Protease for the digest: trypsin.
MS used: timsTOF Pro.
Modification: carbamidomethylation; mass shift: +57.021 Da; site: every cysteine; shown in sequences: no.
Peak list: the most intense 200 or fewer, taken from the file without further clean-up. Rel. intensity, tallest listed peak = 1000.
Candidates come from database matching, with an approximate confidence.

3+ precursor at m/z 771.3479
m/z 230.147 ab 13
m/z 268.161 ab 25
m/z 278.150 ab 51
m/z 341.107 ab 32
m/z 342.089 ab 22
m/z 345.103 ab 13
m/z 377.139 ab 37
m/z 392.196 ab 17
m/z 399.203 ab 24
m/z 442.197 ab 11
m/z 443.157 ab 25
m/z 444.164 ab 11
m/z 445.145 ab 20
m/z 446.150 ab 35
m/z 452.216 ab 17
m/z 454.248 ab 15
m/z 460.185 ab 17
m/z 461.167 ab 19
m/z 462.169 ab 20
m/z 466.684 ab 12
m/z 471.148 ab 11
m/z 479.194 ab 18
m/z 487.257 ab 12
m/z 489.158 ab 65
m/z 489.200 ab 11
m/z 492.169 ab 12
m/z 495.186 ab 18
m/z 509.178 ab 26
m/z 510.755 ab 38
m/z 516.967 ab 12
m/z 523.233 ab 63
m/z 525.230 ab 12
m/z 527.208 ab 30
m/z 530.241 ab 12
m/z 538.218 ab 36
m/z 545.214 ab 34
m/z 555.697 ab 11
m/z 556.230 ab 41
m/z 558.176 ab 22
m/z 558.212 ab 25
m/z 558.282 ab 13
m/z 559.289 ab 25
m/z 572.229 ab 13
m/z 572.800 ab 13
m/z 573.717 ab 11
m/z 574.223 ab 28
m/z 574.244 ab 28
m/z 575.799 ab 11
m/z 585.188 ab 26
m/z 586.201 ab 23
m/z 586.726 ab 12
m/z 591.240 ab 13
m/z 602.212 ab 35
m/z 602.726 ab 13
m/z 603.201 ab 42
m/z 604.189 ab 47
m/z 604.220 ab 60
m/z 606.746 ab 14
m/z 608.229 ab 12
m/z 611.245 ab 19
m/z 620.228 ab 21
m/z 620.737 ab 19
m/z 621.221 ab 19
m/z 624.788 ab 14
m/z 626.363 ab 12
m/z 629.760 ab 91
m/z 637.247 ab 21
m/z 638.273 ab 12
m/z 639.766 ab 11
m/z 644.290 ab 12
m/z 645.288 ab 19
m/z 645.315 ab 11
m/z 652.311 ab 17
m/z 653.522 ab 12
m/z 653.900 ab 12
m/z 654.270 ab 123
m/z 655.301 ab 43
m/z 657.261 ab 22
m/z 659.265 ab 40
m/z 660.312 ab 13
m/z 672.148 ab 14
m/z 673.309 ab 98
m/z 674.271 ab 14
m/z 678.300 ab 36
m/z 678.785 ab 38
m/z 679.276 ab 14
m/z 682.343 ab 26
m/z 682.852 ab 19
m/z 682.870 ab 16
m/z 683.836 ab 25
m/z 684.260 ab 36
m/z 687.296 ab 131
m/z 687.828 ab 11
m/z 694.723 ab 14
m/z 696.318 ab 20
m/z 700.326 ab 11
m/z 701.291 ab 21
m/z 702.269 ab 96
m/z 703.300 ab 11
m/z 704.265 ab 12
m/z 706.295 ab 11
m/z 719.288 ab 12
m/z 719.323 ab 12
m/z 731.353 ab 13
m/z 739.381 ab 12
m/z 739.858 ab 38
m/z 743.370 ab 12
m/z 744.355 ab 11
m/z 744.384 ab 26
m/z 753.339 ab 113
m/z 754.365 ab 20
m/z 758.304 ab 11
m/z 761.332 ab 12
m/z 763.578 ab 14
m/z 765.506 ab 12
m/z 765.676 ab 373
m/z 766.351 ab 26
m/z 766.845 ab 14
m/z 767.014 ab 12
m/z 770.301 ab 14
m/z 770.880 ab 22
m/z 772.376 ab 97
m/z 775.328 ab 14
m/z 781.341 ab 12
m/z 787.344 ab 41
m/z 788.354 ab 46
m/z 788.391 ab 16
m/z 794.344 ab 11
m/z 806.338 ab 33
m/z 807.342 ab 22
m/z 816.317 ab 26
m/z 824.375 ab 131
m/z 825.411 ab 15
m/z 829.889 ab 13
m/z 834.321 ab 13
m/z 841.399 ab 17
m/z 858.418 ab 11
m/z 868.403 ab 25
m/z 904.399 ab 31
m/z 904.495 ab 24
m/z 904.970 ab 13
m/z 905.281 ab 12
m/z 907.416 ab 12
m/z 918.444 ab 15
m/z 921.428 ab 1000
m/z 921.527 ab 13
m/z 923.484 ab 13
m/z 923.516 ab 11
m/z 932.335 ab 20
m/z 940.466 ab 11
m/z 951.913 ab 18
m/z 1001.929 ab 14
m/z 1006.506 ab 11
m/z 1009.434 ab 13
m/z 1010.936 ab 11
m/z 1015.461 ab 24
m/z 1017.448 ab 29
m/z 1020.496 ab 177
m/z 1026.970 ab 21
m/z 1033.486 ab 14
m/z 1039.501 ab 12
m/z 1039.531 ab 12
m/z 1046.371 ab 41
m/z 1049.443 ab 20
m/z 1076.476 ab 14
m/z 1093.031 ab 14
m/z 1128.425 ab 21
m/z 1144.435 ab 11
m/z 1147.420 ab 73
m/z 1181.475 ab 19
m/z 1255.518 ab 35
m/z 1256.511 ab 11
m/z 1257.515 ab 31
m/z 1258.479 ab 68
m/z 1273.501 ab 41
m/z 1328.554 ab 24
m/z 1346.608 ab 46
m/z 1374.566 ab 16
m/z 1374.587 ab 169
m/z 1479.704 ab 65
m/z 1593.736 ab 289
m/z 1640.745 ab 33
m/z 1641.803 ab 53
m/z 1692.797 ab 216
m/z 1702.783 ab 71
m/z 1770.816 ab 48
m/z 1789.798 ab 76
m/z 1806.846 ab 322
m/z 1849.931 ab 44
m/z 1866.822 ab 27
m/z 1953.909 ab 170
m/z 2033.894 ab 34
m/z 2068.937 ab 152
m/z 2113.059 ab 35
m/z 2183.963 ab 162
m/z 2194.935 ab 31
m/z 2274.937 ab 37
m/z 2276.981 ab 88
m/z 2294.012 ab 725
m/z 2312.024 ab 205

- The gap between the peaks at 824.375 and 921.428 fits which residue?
  Difference 97.053, in line with proline (P) (residue mass 97.053).

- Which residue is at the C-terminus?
  Lysine, symbol K.

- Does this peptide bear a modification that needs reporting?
  No modifications to list.

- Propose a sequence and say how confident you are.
  QDDFNVDDNTKVPAVMMNMK
Estimated probability: 99%

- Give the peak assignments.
  int. TK 230.147
y2 278.150
b3-H2O 341.107
b3-NH3 342.089
int. DDN 345.103
y3 392.196
int. PAVM 399.203
int. DDNT 446.150
b4-NH3 489.158
int. DDFN 492.169
y9++ 510.755
y4 523.233
int. PAVMM 530.241
b5-H2O 602.212
b5-NH3 603.201
b5 620.228
y5-NH3 637.247
int. PAVMMN 644.290
y5 654.270
y12++ 682.343
b12-H2O++ 687.296
b6-H2O 701.291
b6-NH3 702.269
b6 719.288
y13++ 739.858
y6 753.339
p-NH3+++ 765.676
b7-H2O 816.317
y7 824.375
b15++ 829.889
b7 834.321
y8-NH3 904.399
y8 921.428
b17-H2O++ 951.913
b18-NH3++ 1009.434
y9 1020.496
b9-NH3 1046.371
b10-NH3 1147.420
b12-NH3 1374.587
y14 1593.736
b15-H2O 1640.745
y15 1692.797
b16 1789.798
y16 1806.846
y17 1953.909
y18 2068.937
y19 2183.963
p 2312.024

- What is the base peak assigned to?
  Identity of m/z 921.428: y8 - the last 8 residues (PAVMMNMK), charge 1+.

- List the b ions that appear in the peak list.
  b5, b6, b7, b15 and b16.